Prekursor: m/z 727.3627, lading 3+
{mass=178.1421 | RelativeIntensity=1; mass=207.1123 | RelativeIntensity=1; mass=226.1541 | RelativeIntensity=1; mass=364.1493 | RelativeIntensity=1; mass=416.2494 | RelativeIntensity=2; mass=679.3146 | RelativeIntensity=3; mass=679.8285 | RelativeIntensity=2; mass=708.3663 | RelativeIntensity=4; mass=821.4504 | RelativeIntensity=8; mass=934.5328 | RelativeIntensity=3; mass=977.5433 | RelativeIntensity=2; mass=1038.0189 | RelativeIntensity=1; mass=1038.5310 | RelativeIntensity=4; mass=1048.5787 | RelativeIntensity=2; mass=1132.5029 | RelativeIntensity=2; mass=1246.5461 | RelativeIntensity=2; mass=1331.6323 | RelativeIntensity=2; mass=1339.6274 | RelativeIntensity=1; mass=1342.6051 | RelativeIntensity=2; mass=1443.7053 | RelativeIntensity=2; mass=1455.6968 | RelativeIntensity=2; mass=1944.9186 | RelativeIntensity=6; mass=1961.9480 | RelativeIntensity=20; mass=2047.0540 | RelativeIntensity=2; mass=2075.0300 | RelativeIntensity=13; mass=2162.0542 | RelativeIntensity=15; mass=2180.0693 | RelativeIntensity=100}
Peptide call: EGERAMTKDNNLLGRFELS
Confidence: very likely, 85%
Mods: none
Elemental formula: C91H150N28O32S
Precursor error: -1.3 ppm
Bonds covered: 6 of 18
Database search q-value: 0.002
Measured neutral mass: 2179.066 Da
Residues whose order the peaks leave open: E1-N10, G14-E17
Peak assignments: y6 708.37; y7 821.45; y8 934.53; b18^2+ 1038.02; y9 1048.58; b10 1132.50; b11 1246.55; b12-NH3 1342.61; b13-NH3 1455.70; b17-NH3 1944.92; b17 1961.95; b18 2075.03; prec 2180.07

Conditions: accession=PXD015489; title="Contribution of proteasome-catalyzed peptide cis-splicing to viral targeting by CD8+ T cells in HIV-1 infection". The sample analysed here came from Homo sapiens. Conditions of this sample: strain: C8166; material: T cell line cells; treatment: HIV-1 IIIB infection; extract: HLA class I-bound peptides (W6/32 immunoprecipitation). These are peptides measured without any protease digest. The mass spectrometer used for acquisition was Orbitrap Fusion Lumos.